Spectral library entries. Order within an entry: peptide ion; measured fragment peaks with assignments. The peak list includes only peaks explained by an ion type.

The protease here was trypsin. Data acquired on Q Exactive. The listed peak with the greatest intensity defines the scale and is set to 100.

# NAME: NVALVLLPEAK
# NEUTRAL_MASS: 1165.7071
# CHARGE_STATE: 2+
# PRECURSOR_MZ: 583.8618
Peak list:
(147.113 21) = y1
(157.133 28) = int(AL-CO)
(185.129 19) = int(AL)
(186.124 85) = a2
(201.123 32) = y2-NH3
(213.160 21) = int(LV)
(214.119 57) = b2
(218.150 29) = y2
(227.103 22) = int(PE)
(284.196 19) = int(VAL)
(285.155 47) = b3
(397.280 16) = int(ALVL)
(398.239 13) = b4
(426.234 5) = y4-H2O
(444.245 100) = y4
(557.328 20) = y5
(670.416 30) = y6
(769.482 34) = y7
(882.564 19) = y8
(953.602 38) = y9
//
Conf.: 99%

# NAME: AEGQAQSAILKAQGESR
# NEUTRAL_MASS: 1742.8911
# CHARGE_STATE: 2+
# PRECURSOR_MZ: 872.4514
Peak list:
(173.092 12) = a2
(175.120 56) = y1
(201.087 35) = b2
(262.151 33) = y2
(368.160 9) = b4-H2O
(386.167 14) = b4
(448.215 11) = y4
(576.274 30) = y5
(647.311 76) = y6
(679.881 12) = y13^2
(743.327 10) = b8
(763.899 10) = y15-NH3^2
(772.414 50) = y15^2
(775.408 55) = y7
(856.414 13) = b9
(863.943 14) = precursor-NH3^2
(888.491 72) = y8
(1001.579 57) = y9
(1072.609 45) = y10
(1159.646 100) = y11
(1287.702 60) = y12
(1358.733 52) = y13
//
Conf.: 99%

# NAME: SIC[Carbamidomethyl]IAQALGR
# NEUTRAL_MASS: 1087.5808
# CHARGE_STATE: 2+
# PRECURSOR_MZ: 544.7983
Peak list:
(133.043 37) = C(cam) immonium
(173.128 90) = a2
(175.118 50) = y1
(201.123 32) = b2
(232.139 14) = y2
(246.126 43) = int(IC[Carbamidomethyl]-CO)
(274.120 15) = int(IC[Carbamidomethyl])
(313.185 2) = int(IAQ)
(345.157 6) = int(C[Carbamidomethyl]IA)
(345.223 9) = y3
(361.153 21) = b3
(416.260 14) = y4
(436.228 2) = y8-NH3^2
(473.212 2) = int(C[Carbamidomethyl]IAQ)
(527.292 6) = y5-NH3
(598.330 4) = y6-NH3
(615.355 100) = y6
(728.438 55) = y7
(871.441 4) = y8-NH3
(888.468 96) = y8
//
Conf.: 99%

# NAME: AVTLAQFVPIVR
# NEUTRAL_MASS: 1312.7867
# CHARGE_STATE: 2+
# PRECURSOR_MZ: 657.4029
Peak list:
(143.118 34) = a2
(171.113 26) = b2
(173.128 12) = int(VT-CO)
(175.119 32) = y1
(187.144 28) = int(TL-CO)
(201.123 19) = int(VT)
(211.144 6) = int(PI)
(215.139 29) = int(TL)
(254.150 35) = b3-H2O
(272.160 32) = b3
(367.233 16) = b4-H2O
(385.244 7) = b4
(467.298 10) = y4-NH3
(484.323 49) = y4
(566.366 11) = y5-NH3
(583.392 28) = y5
(730.460 53) = y6
(841.494 13) = y7-NH3
(858.519 71) = y7
(912.530 4) = y8-NH3
(929.555 100) = y8
(1042.641 21) = y9
(1143.683 14) = y10
//
Conf.: 99%

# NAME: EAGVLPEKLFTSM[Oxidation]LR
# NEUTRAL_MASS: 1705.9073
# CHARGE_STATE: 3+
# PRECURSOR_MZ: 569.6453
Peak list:
(173.092 100) = a2
(175.119 40) = y1
(183.076 32) = b2-H2O
(201.088 13) = b2
(339.166 42) = b4-H2O
(355.197 37) = int(PEK)
(435.236 4) = y3
(458.272 9) = y4-CH4SO
(468.281 33) = int(LPEK)
(474.288 3) = y8-CH4SO^2
(506.286 18) = y8^2
(522.270 16) = y4
(559.320 25) = y5-CH4SO
(587.335 22) = y10-CH4SO^2
(619.334 50) = y10^2
(623.317 39) = y5
(675.875 18) = y11^2
(706.388 46) = y6-CH4SO
(753.925 6) = y13^2
(770.386 68) = y6
(819.471 40) = y7-CH4SO
(883.470 46) = y7
(919.529 3) = b9-H2O
(947.566 17) = y8-CH4SO
(1011.566 15) = y8
(1076.607 9) = y9-CH4SO
(1140.612 9) = y9
(1173.663 13) = y10-CH4SO
(1237.658 13) = y10
//
Conf.: 99%

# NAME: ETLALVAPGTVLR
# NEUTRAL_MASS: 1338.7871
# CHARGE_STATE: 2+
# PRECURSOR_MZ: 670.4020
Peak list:
(157.133 14) = int(LA-CO)
(173.128 16) = int(TV-CO)
(175.119 54) = y1
(185.128 16) = int(LA)
(185.164 20) = int(LV-CO)
(187.143 14) = int(TL-CO)
(201.123 26) = int(TV)
(213.086 25) = b2-H2O
(213.160 15) = int(LV)
(215.139 23) = int(TL)
(231.097 10) = b2
(288.203 11) = y2
(326.170 36) = b3-H2O
(327.166 4) = int(APGT)
(344.180 13) = b3
(355.197 4) = int(PGTV)
(397.207 27) = b4-H2O
(415.218 15) = b4
(510.293 16) = b5-H2O
(528.305 3) = b5
(545.339 3) = y5
(624.379 3) = y6-H2O
(625.365 3) = y6-NH3
(642.392 76) = y6
(713.430 90) = y7
(812.498 100) = y8
(925.582 53) = y9
(996.621 32) = y10
//
Conf.: 99%